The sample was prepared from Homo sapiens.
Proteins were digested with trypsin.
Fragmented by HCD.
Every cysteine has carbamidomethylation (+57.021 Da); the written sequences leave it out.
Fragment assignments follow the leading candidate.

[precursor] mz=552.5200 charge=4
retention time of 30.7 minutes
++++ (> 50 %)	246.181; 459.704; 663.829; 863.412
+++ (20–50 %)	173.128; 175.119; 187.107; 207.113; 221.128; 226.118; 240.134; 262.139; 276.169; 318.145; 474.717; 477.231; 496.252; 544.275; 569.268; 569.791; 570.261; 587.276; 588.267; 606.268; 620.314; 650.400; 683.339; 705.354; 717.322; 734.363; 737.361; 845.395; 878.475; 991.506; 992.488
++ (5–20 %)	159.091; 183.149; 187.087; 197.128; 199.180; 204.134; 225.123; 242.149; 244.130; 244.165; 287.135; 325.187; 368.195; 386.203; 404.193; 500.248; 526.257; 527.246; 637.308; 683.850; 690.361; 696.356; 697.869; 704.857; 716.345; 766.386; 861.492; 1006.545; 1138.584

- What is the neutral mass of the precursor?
  The expression (m/z − 1.00728) × 4 evaluates to 2206.051 Da.

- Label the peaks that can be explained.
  [(187.087, "y3-NH3++"), (244.130, "y2-H2O"), (262.139, "y2"), (276.169, "internal FK"), (287.135, "b2"), (368.195, "b3-H2O"), (386.203, "b3"), (477.231, "y4"), (496.252, "y8++"), (500.248, "b4"), (569.268, "b5-H2O"), (569.791, "y9++"), (587.276, "b5"), (588.267, "y5-H2O"), (606.268, "y5"), (620.314, "y10++"), (663.829, "y11++"), (716.345, "b6-H2O"), (717.322, "b6-NH3"), (734.363, "y6"), (737.361, "b12++"), (845.395, "y7-H2O"), (863.412, "y7"), (991.506, "y8"), (1138.584, "y9")]

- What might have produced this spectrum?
  (+43.01)-DKVNSFFSTFKEKESQDK
Conf.: near certain, 99%

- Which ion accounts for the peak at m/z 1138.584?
  m/z 1138.584 = y9; the last 9 residues (FKEKESQDK), charge 1+.

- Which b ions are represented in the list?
  b2, b3, b4, b5 and b12.